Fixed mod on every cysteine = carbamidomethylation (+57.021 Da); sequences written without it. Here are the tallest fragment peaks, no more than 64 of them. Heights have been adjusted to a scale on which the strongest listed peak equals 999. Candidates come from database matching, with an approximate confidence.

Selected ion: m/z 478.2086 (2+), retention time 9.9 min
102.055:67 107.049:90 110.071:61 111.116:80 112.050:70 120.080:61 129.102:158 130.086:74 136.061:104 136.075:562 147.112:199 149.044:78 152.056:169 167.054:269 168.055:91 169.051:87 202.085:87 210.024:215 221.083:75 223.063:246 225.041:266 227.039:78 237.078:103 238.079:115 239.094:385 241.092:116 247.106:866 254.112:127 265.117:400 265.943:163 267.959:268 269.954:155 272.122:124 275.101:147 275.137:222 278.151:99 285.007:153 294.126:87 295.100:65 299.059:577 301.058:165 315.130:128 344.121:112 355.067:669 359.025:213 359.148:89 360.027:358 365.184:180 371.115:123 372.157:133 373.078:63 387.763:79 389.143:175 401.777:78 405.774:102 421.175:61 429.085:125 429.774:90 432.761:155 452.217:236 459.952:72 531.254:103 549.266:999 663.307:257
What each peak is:
ion	m/z
a1	102.055
y1-H2O	129.102
y1-NH3	130.086
immonium Y	136.075
y1	147.112
int. PSS-H2O	254.112
a2	265.117
int. PSS	272.122
b2-H2O	275.101
y5^2	275.137
y2	278.151
y3	365.184
b3-H2O	389.143
y4	452.217
y5-H2O	531.254
y5	549.266
y6	663.307
Top candidate: EYNPSSMK
P(correct): 99%
Modifications: none
Precursor error: -9.4 ppm
Bond coverage: 6 of 7
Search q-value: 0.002
Taxon: Bos taurus
Precursor neutral mass: 954.403 Da
Residues the ladder does not order: E1-Y2

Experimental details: This one is from Bos taurus. Enzyme: trypsin. Acquisition instrument: maXis.